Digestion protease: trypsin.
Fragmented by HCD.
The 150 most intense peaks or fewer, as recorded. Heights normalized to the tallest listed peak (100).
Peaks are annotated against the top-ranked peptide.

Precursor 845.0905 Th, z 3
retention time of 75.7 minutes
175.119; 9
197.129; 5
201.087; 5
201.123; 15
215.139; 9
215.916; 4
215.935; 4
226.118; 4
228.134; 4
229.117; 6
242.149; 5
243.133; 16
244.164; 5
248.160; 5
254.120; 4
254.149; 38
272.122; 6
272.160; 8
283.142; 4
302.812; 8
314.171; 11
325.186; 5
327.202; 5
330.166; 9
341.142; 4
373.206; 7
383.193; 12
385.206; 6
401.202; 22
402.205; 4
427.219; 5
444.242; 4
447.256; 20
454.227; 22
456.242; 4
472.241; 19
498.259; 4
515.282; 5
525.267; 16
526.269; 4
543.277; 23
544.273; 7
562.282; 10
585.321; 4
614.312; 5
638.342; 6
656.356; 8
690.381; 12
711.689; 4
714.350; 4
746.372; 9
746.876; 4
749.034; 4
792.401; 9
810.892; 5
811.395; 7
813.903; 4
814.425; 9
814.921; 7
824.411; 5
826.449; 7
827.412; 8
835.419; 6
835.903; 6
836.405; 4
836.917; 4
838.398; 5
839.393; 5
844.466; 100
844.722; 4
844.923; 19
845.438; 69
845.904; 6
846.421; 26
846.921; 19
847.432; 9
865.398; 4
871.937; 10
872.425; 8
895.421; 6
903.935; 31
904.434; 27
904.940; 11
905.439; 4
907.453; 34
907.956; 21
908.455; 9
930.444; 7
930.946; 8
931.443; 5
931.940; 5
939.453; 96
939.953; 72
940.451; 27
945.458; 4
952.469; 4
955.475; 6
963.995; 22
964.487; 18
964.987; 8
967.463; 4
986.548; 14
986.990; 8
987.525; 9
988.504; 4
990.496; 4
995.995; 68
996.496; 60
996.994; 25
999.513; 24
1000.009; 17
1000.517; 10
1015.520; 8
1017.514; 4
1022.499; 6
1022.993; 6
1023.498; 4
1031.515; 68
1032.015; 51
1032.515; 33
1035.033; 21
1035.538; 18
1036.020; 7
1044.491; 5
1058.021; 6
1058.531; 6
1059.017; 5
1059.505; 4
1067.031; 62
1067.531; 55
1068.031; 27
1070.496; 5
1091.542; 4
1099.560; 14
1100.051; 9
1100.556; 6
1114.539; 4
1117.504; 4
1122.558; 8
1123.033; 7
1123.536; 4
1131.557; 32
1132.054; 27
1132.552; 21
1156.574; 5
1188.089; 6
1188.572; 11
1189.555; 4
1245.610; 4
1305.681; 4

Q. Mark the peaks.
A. y2 +TK 248.16 | y4 +AQ 447.26 | y5 +D 562.28 | y6 +K 690.38 | y16(2+) 903.94 | y17(2+) +A 939.45 | y18(2+) +I 996.00 | y19(2+) +A 1031.52 | y20(2+) +A 1067.03 | y21(2+) +E 1131.56 | y22(2+) +L 1188.09 | y22(3+) 792.40 | b3 +ASL 272.16 | b4 +E 401.20 | b5 +A 472.24 | b6 +A 543.28 | b7 +I 656.36 | y5-H2O 544.27 | y16-CH4SO(2+) 871.94 | y16-NH3(2+) 895.42 | y17-CH4SO(2+) 907.45 | y17-H2O(2+) 930.44 | y18-CH4SO(2+) 964.00 | y18-H2O(2+) 986.99 | y19-CH4SO(2+) 999.51 | y19-H2O(2+) 1022.50 | y20-CH4SO(2+) 1035.03 | y20-H2O(2+) 1058.02 | y21-CH4SO(2+) 1099.56 | y21-H2O(2+) 1122.56 | y21-NH3(2+) 1123.03 | b3-H2O 254.15 | b4-H2O 383.19 | b5-H2O 454.23 | b6-H2O 525.27 | b9-H2O 824.41 | a3 244.16 | a4 373.21 | a5 444.24 | a6 515.28 | EA internal 201.09 | SL internal 201.12 | LE-CO internal 215.14 | LE internal 243.13 | EAA internal 272.12 | LEA internal 314.17 | AAIA internal 327.20 | SLE internal 330.17 | LEAA internal 385.21 | b4 iso1 402.21 | b6-H2O iso1 526.27 | y16(2+) iso1 904.43 | y16(2+) iso2 904.94 | y16(2+) iso3 905.44 | y17-CH4SO(2+) iso1 907.96 | y17-CH4SO(2+) iso2 908.46 | y17-H2O(2+) iso1 930.95 | y17-H2O(2+) iso2 931.44 | y17-H2O(2+) iso3 931.94 | y17(2+) iso1 939.95 | y17(2+) iso2 940.45 | y18(2+) iso1 996.50 | y18(2+) iso2 996.99 | y19-CH4SO(2+) iso1 1000.01 | y19-CH4SO(2+) iso2 1000.52 | y19-H2O(2+) iso1 1022.99 | y19-H2O(2+) iso2 1023.50 | y19(2+) iso1 1032.02 | y19(2+) iso2 1032.52 | y20-CH4SO(2+) iso1 1035.54 | y20-H2O(2+) iso1 1058.53 | y20(2+) iso1 1067.53 | y20(2+) iso2 1068.03 | y21-NH3(2+) iso1 1123.54 | y21(2+) iso1 1132.05 | y21(2+) iso2 1132.55

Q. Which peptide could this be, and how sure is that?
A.
1. ASLEAAIADAEQRGEM[Oxidation]AIKDAQTK (prob. 99%)